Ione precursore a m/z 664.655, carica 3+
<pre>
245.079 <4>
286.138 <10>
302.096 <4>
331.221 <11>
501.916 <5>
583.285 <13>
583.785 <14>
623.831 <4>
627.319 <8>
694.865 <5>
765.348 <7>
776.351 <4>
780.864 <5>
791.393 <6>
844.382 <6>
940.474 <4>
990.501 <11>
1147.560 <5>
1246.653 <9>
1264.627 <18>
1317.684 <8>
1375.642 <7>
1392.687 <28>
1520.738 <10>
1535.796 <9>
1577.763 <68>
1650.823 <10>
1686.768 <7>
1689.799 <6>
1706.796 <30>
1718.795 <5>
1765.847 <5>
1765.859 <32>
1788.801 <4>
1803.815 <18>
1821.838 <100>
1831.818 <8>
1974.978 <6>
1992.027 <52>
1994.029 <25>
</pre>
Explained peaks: internal N(+0.98)E = 245.079; b3 = 286.138; internal N(+0.98)EG = 302.096; y2 = 331.221; y9 2+ = 583.285; y9 2+ isotope = 583.785; y13-NH3 2+ = 780.864; y9-H2O = 1147.560; y10 = 1264.627; y11-NH3 = 1375.642; y11 = 1392.687; y12 = 1520.738; y13 = 1577.763; y14-NH3 = 1689.799; y14 = 1706.796; y15-H2O = 1803.815; y15 = 1821.838
Assignment: GLN(+0.98)EGQQVGYELEQDRR
Estimated confidence: 60%
Next best: GLNEGQQVGYELEQDRR at M+1 (30%)
The extra dalton could be deamidation or an isotope peak.
Protein match: Cold shock protein (cspC, D9HP82)

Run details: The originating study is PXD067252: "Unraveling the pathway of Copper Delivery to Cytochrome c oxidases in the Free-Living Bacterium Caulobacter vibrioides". Origin (species): Caulobacter vibrioides NA1000. Sample details: strain: NA1000; material: whole cells. The proteins underwent trypsin digestion. Measured on timsTOF Pro.